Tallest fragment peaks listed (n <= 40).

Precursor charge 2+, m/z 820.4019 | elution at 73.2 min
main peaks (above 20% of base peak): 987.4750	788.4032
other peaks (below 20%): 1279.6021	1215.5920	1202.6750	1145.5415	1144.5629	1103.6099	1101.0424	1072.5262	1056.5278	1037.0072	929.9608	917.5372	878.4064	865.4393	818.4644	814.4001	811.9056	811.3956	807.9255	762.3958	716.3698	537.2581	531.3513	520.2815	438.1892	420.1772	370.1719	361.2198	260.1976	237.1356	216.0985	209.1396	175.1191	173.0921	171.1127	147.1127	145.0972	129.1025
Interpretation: not identified
Measured neutral mass: 1638.789 Da

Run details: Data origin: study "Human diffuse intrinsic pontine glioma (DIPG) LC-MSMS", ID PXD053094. Sample: Homo sapiens. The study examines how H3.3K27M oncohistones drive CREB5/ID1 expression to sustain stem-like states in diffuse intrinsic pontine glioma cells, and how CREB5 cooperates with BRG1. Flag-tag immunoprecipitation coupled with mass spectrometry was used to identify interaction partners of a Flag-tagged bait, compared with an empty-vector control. Sample details: material: anti-Flag immunoprecipitate from whole-cell lysate; extract: Flag affinity pull-down, SDS-PAGE gel bands. Proteolysis was carried out with trypsin. The instrument in this experiment was Q Exactive HF; ions were fragmented by HCD.